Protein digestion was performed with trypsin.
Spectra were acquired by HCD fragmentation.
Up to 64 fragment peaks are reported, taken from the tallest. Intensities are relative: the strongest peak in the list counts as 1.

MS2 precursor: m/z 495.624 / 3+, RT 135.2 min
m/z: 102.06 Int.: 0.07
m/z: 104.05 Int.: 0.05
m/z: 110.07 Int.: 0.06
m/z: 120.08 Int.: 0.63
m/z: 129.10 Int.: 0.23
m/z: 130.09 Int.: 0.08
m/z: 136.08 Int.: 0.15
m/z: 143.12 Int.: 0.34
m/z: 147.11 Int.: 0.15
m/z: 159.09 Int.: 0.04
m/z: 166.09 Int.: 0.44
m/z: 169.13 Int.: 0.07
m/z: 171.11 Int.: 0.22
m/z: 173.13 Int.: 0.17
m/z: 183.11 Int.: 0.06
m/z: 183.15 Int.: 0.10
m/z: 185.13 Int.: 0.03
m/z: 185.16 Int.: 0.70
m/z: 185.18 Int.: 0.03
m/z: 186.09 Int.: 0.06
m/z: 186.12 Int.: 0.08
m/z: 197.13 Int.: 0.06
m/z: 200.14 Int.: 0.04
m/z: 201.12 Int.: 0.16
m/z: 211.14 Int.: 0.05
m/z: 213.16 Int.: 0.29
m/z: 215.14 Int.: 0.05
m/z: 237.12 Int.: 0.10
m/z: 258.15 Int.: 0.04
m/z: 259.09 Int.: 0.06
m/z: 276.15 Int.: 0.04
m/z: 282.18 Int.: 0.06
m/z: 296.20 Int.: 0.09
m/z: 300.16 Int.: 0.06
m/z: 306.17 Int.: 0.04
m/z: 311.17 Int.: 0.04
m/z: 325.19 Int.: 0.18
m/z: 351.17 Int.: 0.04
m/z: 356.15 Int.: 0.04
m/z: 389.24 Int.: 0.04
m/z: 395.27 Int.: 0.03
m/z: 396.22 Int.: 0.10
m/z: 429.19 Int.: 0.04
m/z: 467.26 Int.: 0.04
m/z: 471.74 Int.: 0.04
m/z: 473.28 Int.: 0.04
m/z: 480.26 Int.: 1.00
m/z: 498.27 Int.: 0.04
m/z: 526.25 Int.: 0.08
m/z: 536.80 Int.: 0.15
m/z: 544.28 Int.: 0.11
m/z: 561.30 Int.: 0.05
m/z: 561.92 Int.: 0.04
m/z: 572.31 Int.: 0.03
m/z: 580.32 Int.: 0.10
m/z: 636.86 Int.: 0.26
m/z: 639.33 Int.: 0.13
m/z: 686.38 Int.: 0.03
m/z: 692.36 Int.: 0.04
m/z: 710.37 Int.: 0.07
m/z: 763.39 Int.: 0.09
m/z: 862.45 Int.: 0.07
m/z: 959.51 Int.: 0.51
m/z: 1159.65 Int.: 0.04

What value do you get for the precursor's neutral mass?
1483.850 Da [(m/z − 1.00728) × 3].

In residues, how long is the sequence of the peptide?
Number of residues: 13.

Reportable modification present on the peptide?
Yes, it has carbamidomethylation on C11.

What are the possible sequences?
LVLSLPVNVRC(cam)SK 0.99

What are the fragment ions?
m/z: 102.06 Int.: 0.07 n/a
m/z: 104.05 Int.: 0.05 n/a
m/z: 110.07 Int.: 0.06 n/a
m/z: 120.08 Int.: 0.63 n/a
m/z: 129.10 Int.: 0.23 y1-H2O
m/z: 130.09 Int.: 0.08 y1-NH3
m/z: 136.08 Int.: 0.15 n/a
m/z: 143.12 Int.: 0.34 n/a
m/z: 147.11 Int.: 0.15 y1
m/z: 159.09 Int.: 0.04 n/a
m/z: 166.09 Int.: 0.44 n/a
m/z: 169.13 Int.: 0.07 int. PV-CO
m/z: 171.11 Int.: 0.22 n/a
m/z: 173.13 Int.: 0.17 int. LS-CO
m/z: 183.11 Int.: 0.06 int. LS-H2O
m/z: 183.15 Int.: 0.10 int. LP-CO
m/z: 185.13 Int.: 0.03 n/a
m/z: 185.16 Int.: 0.70 a2
m/z: 185.18 Int.: 0.03 n/a
m/z: 186.09 Int.: 0.06 n/a
m/z: 186.12 Int.: 0.08 n/a
m/z: 197.13 Int.: 0.06 int. PV
m/z: 200.14 Int.: 0.04 n/a
m/z: 201.12 Int.: 0.16 int. LS
m/z: 211.14 Int.: 0.05 int. LP
m/z: 213.16 Int.: 0.29 b2
m/z: 215.14 Int.: 0.05 n/a
m/z: 237.12 Int.: 0.10 n/a
m/z: 258.15 Int.: 0.04 n/a
m/z: 259.09 Int.: 0.06 n/a
m/z: 276.15 Int.: 0.04 n/a
m/z: 282.18 Int.: 0.06 n/a
m/z: 296.20 Int.: 0.09 n/a
m/z: 300.16 Int.: 0.06 n/a
m/z: 306.17 Int.: 0.04 n/a
m/z: 311.17 Int.: 0.04 int. PVN
m/z: 325.19 Int.: 0.18 n/a
m/z: 351.17 Int.: 0.04 n/a
m/z: 356.15 Int.: 0.04 n/a
m/z: 389.24 Int.: 0.04 n/a
m/z: 395.27 Int.: 0.03 b4-H2O
m/z: 396.22 Int.: 0.10 n/a
m/z: 429.19 Int.: 0.04 n/a
m/z: 467.26 Int.: 0.04 n/a
m/z: 471.74 Int.: 0.04 y8-NH3^2+
m/z: 473.28 Int.: 0.04 n/a
m/z: 480.26 Int.: 1.00 y8^2+
m/z: 498.27 Int.: 0.04 n/a
m/z: 526.25 Int.: 0.08 n/a
m/z: 536.80 Int.: 0.15 y9^2+
m/z: 544.28 Int.: 0.11 n/a
m/z: 561.30 Int.: 0.05 n/a
m/z: 561.92 Int.: 0.04 n/a
m/z: 572.31 Int.: 0.03 n/a
m/z: 580.32 Int.: 0.10 y10^2+
m/z: 636.86 Int.: 0.26 y11^2+
m/z: 639.33 Int.: 0.13 n/a
m/z: 686.38 Int.: 0.03 n/a
m/z: 692.36 Int.: 0.04 n/a
m/z: 710.37 Int.: 0.07 n/a
m/z: 763.39 Int.: 0.09 y6
m/z: 862.45 Int.: 0.07 y7
m/z: 959.51 Int.: 0.51 y8
m/z: 1159.65 Int.: 0.04 n/a

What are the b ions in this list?
b2.

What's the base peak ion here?
That's y8^2+ at m/z 480.26, in other words the last 8 residues (PVNVRCSK), charge 2+.